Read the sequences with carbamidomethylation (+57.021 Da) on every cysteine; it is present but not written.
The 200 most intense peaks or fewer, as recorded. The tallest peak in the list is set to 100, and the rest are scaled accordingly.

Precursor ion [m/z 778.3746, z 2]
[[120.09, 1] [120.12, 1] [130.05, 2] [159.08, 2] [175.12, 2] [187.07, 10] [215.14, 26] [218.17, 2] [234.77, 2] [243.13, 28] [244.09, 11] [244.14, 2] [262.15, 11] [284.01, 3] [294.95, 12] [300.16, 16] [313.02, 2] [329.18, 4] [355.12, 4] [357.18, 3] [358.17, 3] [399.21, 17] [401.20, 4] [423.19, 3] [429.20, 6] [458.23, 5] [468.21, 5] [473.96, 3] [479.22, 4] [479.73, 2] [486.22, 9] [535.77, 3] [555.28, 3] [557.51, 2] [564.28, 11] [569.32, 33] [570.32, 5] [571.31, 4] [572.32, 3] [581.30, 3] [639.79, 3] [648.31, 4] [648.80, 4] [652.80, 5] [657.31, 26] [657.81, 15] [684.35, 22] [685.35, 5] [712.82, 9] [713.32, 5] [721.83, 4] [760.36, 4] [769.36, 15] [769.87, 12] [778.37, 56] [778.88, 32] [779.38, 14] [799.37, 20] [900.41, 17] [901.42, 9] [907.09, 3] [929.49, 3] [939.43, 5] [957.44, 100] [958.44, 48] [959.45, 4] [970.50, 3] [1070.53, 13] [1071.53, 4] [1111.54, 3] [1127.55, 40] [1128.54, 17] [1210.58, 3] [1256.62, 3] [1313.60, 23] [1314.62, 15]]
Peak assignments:
internal GT	159.08
y_1	175.12
internal EG	187.07
a_2	215.14
b_2	243.13
internal GEG	244.09
b_2 isotope	244.14
y_2	262.15
b_3	300.16
internal GLGT	329.18
internal GEGL	357.18
y_3	399.21
a_4	401.20
b_4	429.20
a_5	458.23
b_5-18	468.21
y_9(2+)	479.22
y_9(2+) isotope	479.73
b_5	486.22
y_10(2+)	535.77
y_11-18(2+)	555.28
y_11(2+)	564.28
y_5	569.32
y_5 isotope	570.32
b_6-18	581.30
y_13-18(2+)	648.31
y_13-18(2+) isotope	648.80
y_13(2+)	657.31
y_13(2+) isotope	657.81
y_6	684.35
y_6 isotope	685.35
y_14-18(2+)	712.82
y_14-18(2+) isotope	713.32
y_14(2+)	721.83
p-18(2+)	769.36
p-18(2+) isotope	769.87
p(2+)	778.37
p(2+) isotope	778.88
p(2+) 2nd isotope	779.38
y_7	799.37
y_8	900.41
y_9-18	939.43
y_9	957.44
y_9 isotope	958.44
y_9 2nd isotope	959.45
y_10	1070.53
y_10 isotope	1071.53
y_11	1127.55
y_13	1313.60
Shortlist:
* LEGEGLGTDDGLHSR (prob. 99%)
Calculated mass: 1554.7274 Da
Mass error: +4.6 ppm
Explained intensity: 86%
Backbone bonds with an ion: 13 of 14
Source protein: Zinc finger protein 550 (ZNF550, Q7Z398)
Position in protein: 157-171
Order taken from the database: G11-L12

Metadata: The biological source of the sample is Homo sapiens. Fragmentation was carried out by HCD.